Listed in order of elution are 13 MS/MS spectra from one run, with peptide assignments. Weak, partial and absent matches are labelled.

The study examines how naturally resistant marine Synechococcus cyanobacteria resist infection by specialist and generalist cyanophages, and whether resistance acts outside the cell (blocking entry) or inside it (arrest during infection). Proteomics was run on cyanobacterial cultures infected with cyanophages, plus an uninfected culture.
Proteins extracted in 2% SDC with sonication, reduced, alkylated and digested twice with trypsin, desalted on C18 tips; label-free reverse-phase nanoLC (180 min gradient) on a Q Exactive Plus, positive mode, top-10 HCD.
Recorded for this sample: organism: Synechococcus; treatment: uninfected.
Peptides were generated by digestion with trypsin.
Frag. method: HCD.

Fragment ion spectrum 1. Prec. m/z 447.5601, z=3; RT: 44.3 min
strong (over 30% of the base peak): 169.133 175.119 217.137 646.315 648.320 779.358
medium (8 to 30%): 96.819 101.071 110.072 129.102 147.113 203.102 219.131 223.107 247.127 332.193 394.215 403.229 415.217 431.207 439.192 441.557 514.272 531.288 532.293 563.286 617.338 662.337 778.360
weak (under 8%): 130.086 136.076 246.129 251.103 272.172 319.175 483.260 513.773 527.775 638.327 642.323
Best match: no confident match

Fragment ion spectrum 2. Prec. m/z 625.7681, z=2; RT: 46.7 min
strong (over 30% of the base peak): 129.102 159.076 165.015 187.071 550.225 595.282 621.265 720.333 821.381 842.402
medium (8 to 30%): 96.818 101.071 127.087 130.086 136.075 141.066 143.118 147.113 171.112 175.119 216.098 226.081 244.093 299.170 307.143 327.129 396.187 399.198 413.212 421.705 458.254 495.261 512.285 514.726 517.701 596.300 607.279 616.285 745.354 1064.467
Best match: GES(+27.99)QTVADQC(+57.02)K, highly likely, 90%
Error: -2.3 ppm; Order taken from the database: G1-E2, S3-Q4, D8-Q9
Labelled peaks: 147.113: y1, 307.143: y2, 550.225: y4, 621.265: y5, 720.333: y6, 821.381: y7, 1064.467: y9, 187.071: b2, 129.102: y1-H2O, 130.086: y1-NH3, 159.076: a2, 101.071: immonium Q

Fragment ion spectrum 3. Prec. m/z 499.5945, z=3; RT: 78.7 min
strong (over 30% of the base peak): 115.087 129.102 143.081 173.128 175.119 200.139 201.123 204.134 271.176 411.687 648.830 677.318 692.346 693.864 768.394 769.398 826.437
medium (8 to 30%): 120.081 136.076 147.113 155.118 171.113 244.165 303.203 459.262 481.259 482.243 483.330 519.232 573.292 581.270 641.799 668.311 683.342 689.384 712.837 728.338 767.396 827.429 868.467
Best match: LSGGDQLHTGT(+27.99)VVGK, about even, 45% or LSGGDQLHT(+27.99)GTVVGK, about even, 45%
Labelled peaks (first sequence): 147.113: y1, 204.134: y2, 303.203: y3, 689.384: y7, 826.437: y8, 648.830: y13++, 692.346: y14++, 201.123: b2, 129.102: y1-H2O, 683.342: y14-H2O++, 173.128: a2

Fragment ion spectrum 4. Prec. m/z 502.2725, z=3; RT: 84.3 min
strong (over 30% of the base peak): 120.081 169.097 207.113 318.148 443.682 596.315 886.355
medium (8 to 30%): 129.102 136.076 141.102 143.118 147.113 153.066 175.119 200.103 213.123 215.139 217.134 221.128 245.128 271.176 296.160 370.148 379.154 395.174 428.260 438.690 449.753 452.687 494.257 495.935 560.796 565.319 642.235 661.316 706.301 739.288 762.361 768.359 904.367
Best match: QAIAGLEQQHGPVR as its M+1 isotope, highly likely, 90%
Order taken from the database: Q1-A2, G5-Q9, G11-V13
Labelled peaks: 175.119: y1, 428.260: y4, 565.319: y5, 560.796: y10++, 596.315: y11++, 200.103: b2, 296.160: b3-NH3, 495.935: parent-H2O+++

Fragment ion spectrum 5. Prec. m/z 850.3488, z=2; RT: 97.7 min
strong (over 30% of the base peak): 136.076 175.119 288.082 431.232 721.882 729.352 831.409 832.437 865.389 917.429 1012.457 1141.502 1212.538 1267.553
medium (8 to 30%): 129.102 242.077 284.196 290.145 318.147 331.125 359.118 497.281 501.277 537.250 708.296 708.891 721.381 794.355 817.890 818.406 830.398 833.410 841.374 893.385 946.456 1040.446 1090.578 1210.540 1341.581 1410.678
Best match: DS(+27.99)GAEAEFAEQSSESK, more likely than not, 80% or (+27.99)-DSGAEAEFAEQSSESK, less likely, 5%
Labelled peaks (first sequence): 537.250: y5, 794.355: y7, 865.389: y8, 1012.457: y9, 1141.502: y10, 1212.538: y11, 1341.581: y12, 288.082: b3, 359.118: b4, 129.102: y1-H2O, 331.125: a4

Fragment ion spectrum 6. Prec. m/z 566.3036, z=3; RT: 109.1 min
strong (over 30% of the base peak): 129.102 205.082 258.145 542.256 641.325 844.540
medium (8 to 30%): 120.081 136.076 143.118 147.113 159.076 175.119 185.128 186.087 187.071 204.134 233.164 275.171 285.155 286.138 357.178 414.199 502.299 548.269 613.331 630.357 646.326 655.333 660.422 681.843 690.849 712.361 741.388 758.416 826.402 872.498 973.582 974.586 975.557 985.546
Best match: (+57.02)-VQEQVANIQQQVAGK, more likely than not, 75%
Labelled peaks: 147.113: y1, 204.134: y2, 275.171: y3, 502.299: y5, 630.357: y6, 758.416: y7, 985.546: y9, 285.155: b2, 414.199: b3, 542.256: b4, 641.325: b5, 712.361: b6, 826.402: b7, 258.145: y3-NH3, 613.331: y6-NH3, 741.388: y7-NH3, 129.102: a1, 186.087: int. AN, 357.178: int. EQV

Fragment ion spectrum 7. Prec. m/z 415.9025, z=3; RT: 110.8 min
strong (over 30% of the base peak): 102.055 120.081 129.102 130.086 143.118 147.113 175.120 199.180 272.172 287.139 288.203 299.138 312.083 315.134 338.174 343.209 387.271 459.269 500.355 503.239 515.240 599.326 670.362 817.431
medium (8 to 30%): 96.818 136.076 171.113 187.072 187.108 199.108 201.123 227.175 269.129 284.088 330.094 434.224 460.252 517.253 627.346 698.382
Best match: IITTFASSIHR, almost certain, 99%
Error: -1.6 ppm; Specificity: one end was not made by the enzyme; Order taken from the database: S7-H10
Labelled peaks: 175.120: y1, 599.326: y5, 670.362: y6, 817.431: y7, 227.175: b2, 199.180: a2, 120.081: immonium F

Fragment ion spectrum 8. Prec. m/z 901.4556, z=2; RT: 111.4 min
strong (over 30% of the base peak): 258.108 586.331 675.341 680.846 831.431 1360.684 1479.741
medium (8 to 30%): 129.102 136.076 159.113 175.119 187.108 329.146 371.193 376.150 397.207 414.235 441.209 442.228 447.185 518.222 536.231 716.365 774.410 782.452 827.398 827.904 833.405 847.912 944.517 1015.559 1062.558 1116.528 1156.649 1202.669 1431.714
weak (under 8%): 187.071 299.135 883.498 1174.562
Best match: no peptide assigned

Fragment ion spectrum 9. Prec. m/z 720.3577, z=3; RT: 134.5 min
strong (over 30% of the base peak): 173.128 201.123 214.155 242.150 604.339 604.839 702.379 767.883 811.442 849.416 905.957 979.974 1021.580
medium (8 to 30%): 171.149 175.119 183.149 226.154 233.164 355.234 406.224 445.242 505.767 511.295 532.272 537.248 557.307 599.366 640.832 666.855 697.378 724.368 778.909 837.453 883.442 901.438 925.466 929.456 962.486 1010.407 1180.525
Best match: SLTGDQ(+0.98)YLGSDPLPDGRPAAK, highly likely, 85%
Error: -1.4 ppm; Order taken from the database: S1-L2, G4-Q6, G9-D11, P12-L13, P14-D15, G16-K21
Labelled peaks: 599.366: y6, 811.442: y8, 406.224: y8++, 1021.580: y10, 511.295: y10++, 640.832: y13++, 697.378: y14++, 778.909: y15++, 929.456: y18++, 979.974: y19++, 201.123: b2, 173.128: a2

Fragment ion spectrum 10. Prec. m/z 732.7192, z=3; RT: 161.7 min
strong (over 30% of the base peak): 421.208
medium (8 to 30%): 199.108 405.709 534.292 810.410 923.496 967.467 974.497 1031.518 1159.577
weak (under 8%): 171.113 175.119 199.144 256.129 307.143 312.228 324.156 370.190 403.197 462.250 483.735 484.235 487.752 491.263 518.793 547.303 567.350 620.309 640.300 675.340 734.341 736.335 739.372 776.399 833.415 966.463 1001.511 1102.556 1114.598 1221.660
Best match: REPDAAVAIIGAGPTGVELAC(+57.02)K as its M+1 isotope, almost certain, 99%
Order taken from the database: R1-A6, P14-T15, G16-V17, L19-A20, C21-K22
Labelled peaks: 307.143: y2, 491.263: y4, 620.309: y5, 776.399: y7, 974.497: y9, 487.752: y9++, 1031.518: y10, 1102.556: y11, 1159.577: y12, 640.300: b6, 739.372: b7, 370.190: b7++, 810.410: b8, 405.709: b8++, 923.496: b9, 462.250: b9++, 518.793: b10++, 547.303: b11++, 1221.660: b13, 256.129: int. GPT

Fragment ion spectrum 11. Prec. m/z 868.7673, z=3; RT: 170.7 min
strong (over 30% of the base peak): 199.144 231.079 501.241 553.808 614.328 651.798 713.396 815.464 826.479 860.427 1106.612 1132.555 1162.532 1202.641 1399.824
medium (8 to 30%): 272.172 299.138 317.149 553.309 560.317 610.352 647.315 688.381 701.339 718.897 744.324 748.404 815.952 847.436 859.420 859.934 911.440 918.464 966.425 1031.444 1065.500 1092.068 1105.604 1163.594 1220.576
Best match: not identified

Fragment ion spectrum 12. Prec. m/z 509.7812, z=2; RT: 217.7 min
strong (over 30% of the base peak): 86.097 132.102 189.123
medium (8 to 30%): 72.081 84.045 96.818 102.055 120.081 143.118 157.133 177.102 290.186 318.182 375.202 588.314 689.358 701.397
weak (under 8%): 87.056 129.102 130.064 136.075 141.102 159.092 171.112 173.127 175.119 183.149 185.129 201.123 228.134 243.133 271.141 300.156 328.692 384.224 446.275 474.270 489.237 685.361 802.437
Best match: (+57.02)-FLGVNLEGL, more likely than not, 75%
Labelled peaks: 132.102: y1, 189.123: y2, 318.182: b2, 375.202: b3, 474.270: b4, 588.314: b5, 701.397: b6, 171.112: y2-H2O, 300.156: y3-H2O, 177.102: a1, 290.186: a2, 446.275: a4, 228.134: int. NL, 243.133: int. LE, 271.141: int. GVN, 384.224: int. LGVN, 72.081: immonium V, 84.045: immonium E-H2O, 86.097: immonium L/I, 87.056: immonium N, 102.055: immonium E, 120.081: immonium F

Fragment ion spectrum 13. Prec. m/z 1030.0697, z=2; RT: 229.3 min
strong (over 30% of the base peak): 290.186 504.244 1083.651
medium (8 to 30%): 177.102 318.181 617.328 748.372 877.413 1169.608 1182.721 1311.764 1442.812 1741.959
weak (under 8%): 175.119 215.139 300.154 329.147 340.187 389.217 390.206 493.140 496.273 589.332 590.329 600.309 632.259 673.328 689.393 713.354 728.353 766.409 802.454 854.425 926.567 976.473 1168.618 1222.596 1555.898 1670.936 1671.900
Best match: (+57.02)-FLADLMEVPIAIVSLGASR, more likely than not, 75%
Labelled peaks: 175.119: y1, 390.206: y4, 590.329: y6, 689.393: y7, 1083.651: y11, 1182.721: y12, 1311.764: y13, 1442.812: y14, 1555.898: y15, 1670.936: y16, 1741.959: y17, 318.181: b2, 389.217: b3, 504.244: b4, 617.328: b5, 748.372: b6, 877.413: b7, 976.473: b8, 1168.618: b10-H2O, 177.102: a1, 290.186: a2, 589.332: a5, 300.154: int. LAD